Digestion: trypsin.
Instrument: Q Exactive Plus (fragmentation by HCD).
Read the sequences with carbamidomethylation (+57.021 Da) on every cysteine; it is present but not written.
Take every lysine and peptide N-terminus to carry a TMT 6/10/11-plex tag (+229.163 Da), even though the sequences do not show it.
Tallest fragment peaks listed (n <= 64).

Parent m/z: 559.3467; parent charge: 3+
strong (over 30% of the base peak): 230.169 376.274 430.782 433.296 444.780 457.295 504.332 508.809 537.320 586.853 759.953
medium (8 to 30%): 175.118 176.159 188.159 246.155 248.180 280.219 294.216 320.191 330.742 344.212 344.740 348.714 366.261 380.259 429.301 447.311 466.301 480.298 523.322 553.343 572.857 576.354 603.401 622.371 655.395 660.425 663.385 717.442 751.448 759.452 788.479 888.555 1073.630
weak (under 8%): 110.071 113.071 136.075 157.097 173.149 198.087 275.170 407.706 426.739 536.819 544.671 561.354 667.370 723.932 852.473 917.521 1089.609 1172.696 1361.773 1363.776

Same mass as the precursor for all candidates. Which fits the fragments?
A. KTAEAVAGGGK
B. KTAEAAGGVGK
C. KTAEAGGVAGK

C, which is KTAEAGGVAGK. The counts of b and y ions that match are 13 for A, 13 for B and 21 for C.

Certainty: very strong
Ion assignments: {"230.169": "cleaved tag", "537.320": "b7++", "504.332": "y3", "444.780": "b4++", "433.296": "y2", "376.274": "y1", "508.809": "b6++", "586.853": "b8++", "480.298": "b5++", "717.442": "y6", "380.259": "b3++", "788.479": "y7", "344.740": "b2++", "622.371": "b9++", "553.343": "prec-H2O+++", "660.425": "y5", "1073.630": "b7", "294.216": "b1++", "888.555": "b4", "603.401": "y4", "917.521": "y8", "1089.609": "y10", "1172.696": "b8", "157.097": "internal GV"}